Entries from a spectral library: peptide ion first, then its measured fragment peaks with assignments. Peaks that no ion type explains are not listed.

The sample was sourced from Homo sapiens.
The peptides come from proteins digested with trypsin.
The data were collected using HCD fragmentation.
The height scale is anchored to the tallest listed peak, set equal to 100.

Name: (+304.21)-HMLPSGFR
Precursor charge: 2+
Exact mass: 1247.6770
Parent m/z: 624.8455
mass/charge | RelativeIntensity (%) | label
110.071 | 37 | immonium H
112.087 | 13 | immonium R-NH3
120.081 | 27 | immonium F
158.092 | 27 | y1-NH3
175.119 | 85 | y1
224.103 | 12 | internal PSG-H2O
242.113 | 19 | internal PSG
305.161 | 12 | y2-NH3
305.215 | 27 | intact tag
362.183 | 17 | y3-NH3
379.208 | 17 | y3
389.181 | 23 | internal PSGF
414.279 | 45 | a1
442.274 | 97 | b1
449.213 | 12 | y4-NH3
545.322 | 17 | a2
546.266 | 94 | y5-NH3
563.292 | 100 | y5
573.314 | 99 | b2
658.405 | 22 | a3
659.348 | 24 | y6-NH3
676.376 | 49 | y6
686.398 | 91 | b3
807.416 | 85 | y7
Posterior probability: 99%

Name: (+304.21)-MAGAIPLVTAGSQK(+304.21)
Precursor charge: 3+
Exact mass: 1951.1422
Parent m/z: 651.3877
mass/charge | RelativeIntensity (%) | label
145.060 | 1 | internal GS
145.097 | 3 | internal TA-CO
173.092 | 3 | internal TA
183.113 | 2 | internal VT-H2O
183.149 | 20 | internal IP-CO
201.123 | 2 | internal VT
211.144 | 25 | internal IP
230.113 | 2 | internal TAG
281.679 | 2 | y2-NH3^2+
290.193 | 1 | y2^2+
305.215 | 4 | intact tag
310.212 | 7 | internal PLV
353.214 | 2 | y4-H2O^2+
411.259 | 3 | internal PLVT
436.256 | 5 | b1
451.320 | 24 | y1
507.293 | 4 | b2
561.368 | 1 | y2-H2O
562.351 | 5 | y2-NH3
564.313 | 11 | b3
579.378 | 8 | y2
607.356 | 7 | a4
635.350 | 68 | b4
666.410 | 10 | y3
705.422 | 4 | y4-H2O
706.409 | 2 | y4-NH3
720.439 | 9 | a5
723.431 | 28 | y4
748.434 | 100 | b5
776.456 | 1 | y5-H2O
794.468 | 10 | y5
845.486 | 2 | b6
877.513 | 2 | y6-H2O
878.493 | 1 | y6-NH3
895.516 | 12 | y6
930.578 | 1 | a7
958.570 | 11 | b7
994.586 | 3 | y7
1057.641 | 1 | b8
Posterior probability: 99%